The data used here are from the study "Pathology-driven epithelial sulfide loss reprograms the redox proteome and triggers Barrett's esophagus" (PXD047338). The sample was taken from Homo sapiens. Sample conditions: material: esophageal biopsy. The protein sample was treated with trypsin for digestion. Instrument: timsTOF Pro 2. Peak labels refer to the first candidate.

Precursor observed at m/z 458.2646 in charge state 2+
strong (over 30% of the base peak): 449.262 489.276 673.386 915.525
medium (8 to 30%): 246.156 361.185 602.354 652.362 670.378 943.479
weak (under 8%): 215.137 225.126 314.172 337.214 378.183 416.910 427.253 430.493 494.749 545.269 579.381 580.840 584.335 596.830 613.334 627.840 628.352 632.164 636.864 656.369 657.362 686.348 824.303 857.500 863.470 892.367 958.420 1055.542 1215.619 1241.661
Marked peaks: 673.386 y6; 915.525 prec; 489.276 y4; 449.262 prec-H2O++; 602.354 y5; 246.156 y2; 361.185 y3; 652.362 b6-H2O; 670.378 b6; 314.172 b3; 225.126 b2-H2O; 427.253 b4; 215.137 a2; 656.369 y6-NH3
Peptide matches:
* ELALKDAR (prob. 0.99)
Precursor mass error: -4.2 ppm | Termini: one end was not made by the enzyme